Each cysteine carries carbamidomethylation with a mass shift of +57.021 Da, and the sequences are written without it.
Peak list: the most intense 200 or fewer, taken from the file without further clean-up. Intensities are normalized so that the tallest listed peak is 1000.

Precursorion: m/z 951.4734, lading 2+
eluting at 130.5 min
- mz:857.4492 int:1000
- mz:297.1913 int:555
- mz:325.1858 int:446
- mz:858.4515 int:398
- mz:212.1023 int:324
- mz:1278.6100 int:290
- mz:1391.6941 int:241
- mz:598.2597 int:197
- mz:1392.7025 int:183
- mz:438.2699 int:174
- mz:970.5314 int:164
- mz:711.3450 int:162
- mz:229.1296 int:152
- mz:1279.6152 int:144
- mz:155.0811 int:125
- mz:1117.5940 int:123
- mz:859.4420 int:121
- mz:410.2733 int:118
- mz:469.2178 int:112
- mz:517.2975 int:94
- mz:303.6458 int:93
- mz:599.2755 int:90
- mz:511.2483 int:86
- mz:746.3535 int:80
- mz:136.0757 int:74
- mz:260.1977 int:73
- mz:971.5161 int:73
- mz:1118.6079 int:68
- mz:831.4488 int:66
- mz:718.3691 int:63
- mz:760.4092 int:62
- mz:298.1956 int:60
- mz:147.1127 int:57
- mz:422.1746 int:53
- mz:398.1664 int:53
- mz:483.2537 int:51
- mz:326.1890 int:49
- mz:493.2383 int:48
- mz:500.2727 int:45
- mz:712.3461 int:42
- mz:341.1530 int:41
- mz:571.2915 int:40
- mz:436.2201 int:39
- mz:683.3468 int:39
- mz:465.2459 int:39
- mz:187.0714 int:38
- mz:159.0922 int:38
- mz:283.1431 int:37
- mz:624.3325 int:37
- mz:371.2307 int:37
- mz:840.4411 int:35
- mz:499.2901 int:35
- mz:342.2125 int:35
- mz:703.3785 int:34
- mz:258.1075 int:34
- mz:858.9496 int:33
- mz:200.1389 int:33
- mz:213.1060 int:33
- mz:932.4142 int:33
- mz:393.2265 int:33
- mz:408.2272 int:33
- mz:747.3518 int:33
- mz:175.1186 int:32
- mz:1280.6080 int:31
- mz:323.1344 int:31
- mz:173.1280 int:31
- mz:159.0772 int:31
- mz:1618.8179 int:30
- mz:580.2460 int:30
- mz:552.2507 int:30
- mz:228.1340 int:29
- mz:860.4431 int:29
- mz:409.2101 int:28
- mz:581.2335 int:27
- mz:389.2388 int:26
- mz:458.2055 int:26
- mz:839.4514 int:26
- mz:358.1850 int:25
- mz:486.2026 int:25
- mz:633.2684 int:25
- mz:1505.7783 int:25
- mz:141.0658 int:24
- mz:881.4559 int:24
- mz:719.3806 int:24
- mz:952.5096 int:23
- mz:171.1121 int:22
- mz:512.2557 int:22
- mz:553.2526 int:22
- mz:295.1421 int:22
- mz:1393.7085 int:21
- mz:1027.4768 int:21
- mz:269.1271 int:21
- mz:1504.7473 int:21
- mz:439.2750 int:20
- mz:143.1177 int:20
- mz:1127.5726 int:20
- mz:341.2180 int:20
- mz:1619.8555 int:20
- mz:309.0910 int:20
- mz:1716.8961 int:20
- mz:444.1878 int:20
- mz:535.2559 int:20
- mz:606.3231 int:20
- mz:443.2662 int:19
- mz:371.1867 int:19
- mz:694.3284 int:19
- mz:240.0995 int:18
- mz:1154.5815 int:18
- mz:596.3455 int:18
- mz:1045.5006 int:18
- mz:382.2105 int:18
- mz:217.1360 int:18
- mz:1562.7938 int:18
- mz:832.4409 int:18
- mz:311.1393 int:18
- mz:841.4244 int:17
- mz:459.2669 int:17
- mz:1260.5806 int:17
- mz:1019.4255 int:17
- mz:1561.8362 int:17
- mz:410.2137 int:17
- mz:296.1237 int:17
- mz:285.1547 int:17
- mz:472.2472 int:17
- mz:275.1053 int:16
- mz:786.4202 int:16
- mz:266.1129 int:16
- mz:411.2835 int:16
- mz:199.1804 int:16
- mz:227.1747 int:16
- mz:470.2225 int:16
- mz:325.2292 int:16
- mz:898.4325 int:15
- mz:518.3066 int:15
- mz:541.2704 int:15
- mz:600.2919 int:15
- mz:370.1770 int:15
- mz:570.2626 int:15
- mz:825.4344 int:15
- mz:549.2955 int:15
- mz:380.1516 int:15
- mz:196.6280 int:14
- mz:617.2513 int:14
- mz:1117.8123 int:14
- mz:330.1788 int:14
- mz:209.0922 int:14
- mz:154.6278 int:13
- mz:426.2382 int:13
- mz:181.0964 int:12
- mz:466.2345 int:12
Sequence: no confident match
Precursor neutral mass: 1900.932 Da

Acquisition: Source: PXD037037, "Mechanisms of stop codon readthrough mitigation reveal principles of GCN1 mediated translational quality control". The study covers Caenorhabditis elegans and Homo sapiens. Protein cleavage by trypsin. How were the spectra acquired? On Q Exactive HF, using HCD.